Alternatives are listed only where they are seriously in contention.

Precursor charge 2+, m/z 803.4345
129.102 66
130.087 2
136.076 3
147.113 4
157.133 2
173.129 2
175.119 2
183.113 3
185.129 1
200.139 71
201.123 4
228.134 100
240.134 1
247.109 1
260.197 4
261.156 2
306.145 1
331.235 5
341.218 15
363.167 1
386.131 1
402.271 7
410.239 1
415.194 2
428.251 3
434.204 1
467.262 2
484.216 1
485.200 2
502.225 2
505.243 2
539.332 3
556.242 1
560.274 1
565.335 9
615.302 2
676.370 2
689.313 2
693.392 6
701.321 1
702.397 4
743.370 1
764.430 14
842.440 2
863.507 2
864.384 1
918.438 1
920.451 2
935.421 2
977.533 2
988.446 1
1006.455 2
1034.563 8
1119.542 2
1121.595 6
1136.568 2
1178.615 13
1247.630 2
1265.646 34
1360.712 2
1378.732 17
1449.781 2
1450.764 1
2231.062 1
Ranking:
- (+57.02)-VAISGSGNVAQYAALK, 0.85
Modified residues: carbamidomethylation on the N-terminus | Calculated mass: 1604.8522 Da | Precursor error: +1.4 ppm | Share of listed intensity explained: 90% | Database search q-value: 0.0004 | Stretches of unproven order: none
Annotated peaks:
147.113,y1
260.197,y2
331.235,y3
402.271,y4
565.335,y5
693.392,y6
764.430,y7
863.507,y8
977.533,y9
1034.563,y10
1121.595,y11
1178.615,y12
1265.646,y13
1378.732,y14
1449.781,y15
228.134,b2
341.218,b3
428.251,b4
743.370,b8
842.440,b9
130.087,y1-17
676.370,y6-17
1247.630,y13-18
1360.712,y14-18
410.239,b4-18
467.262,b5-18
129.102,a1
200.139,a2
157.133,internal-AI-28
173.129,internal-IS-28
183.113,internal-IS-18
185.129,internal-AI
201.123,internal-IS
306.145,internal-YAA
363.167,internal-AQY
434.204,internal-AQYA
136.076,imm Y

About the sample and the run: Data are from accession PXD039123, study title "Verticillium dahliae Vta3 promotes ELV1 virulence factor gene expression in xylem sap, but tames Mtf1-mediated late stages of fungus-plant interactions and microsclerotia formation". The sample was prepared from Verticillium dahliae JR2. Mycelium grown 5 days in potato dextrose medium; protein extraction, GFP-Trap agarose pull-down, chloroform-methanol extraction, trypsin digest with RapiGest, StageTip cleanup; nanoLC-MS/MS on Q Exactive HF (HCD), MaxQuant/Perseus label-free analysis. Conditions of this sample: strain: JR2; material: mycelium; medium: potato dextrose medium; time: 5 days growth; extract: GFP-Trap pull-down eluate. Enzyme: trypsin. The instrument used was Q Exactive HF. Multiply charged fragments may be listed at their singly charged m/z, since the data were charge-deconvoluted.